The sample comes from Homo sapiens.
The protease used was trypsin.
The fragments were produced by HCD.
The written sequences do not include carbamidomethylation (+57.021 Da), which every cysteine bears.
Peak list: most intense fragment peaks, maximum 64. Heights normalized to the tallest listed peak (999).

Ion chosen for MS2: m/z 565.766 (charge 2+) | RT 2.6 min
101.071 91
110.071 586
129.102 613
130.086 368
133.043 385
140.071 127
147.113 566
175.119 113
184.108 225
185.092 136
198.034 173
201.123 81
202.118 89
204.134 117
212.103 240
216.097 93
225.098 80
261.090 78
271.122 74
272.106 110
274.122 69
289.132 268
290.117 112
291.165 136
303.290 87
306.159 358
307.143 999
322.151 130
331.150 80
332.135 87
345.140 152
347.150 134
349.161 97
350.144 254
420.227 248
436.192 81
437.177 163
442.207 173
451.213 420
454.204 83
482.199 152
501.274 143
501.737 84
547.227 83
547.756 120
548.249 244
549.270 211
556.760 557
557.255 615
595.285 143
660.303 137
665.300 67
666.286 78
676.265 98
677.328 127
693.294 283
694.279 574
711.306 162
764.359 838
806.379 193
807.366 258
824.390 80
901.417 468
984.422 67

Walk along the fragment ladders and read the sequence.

A neutral mass of 1129.517 Da follows from the precursor at m/z 565.766 with charge 2+.

y ladder (C-terminus first), start = water + proton (19.018):
y1 147.113: +128.095 = K
y2 307.143: +160.030 = C(+57.02)
y3 420.227: +113.084 = L/I
y4 549.270: +129.043 = E
y5 677.328: +128.058 = Q
y6 764.359: +87.031 = S
y7 901.417: +137.058 = H
Step from the last y ion to MH+: 229.11 = a gap (could be Q + T, in either order)

The b series goes from the N-terminus, and its starting value is a proton (1.007):
b(n) 454.204: +453.197 = an unread stretch
b(n) 711.306: +257.102 = a gap (could be A + W, or C(+57.02) + P, or E + Q, in either order)
b(n) 824.390: +113.084 = L/I
b(n) 984.422: +160.032 = C(+57.02)
From: last b ion; to: whole peptide (MH+ - H2O); difference: 128.09 = K

Combined: (229.11 Da)HSQELCK. These steps give only the mass of each gap. L is written for L/I.

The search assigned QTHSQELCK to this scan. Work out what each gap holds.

- QT: calculated 229.106, observed 229.11
Peptide mass: 1129.519 Da (calculated).

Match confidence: almost certain
Ion assignments: a1 (101.071); H immonium (110.071); y1-H2O (129.102); y1-NH3 (130.086); C(cam) immonium (133.043); y1 (147.113); a2 (202.118); b2-H2O (212.103); internal SQ (216.097); internal HS (225.098); internal LC (274.122); y2-H2O (289.132); y2-NH3 (290.117); y2 (307.143); internal SQE (345.140); b6-H2O²⁺ (347.150); b3-H2O (349.161); b3-NH3 (350.144); y3 (420.227); b4-H2O (436.192); b4-NH3 (437.177); y7-H2O²⁺ (442.207); y7²⁺ (451.213); b4 (454.204); internal HSQE (482.199); y8²⁺ (501.737); y4 (549.270); parent-H2O²⁺ (556.760); parent-NH3²⁺ (557.255); y5-NH3 (660.303); y5 (677.328); b6-H2O (693.294); b6-NH3 (694.279); b6 (711.306); y6 (764.359); b7-H2O (806.379); b7-NH3 (807.366); b7 (824.390); y7 (901.417); b8 (984.422)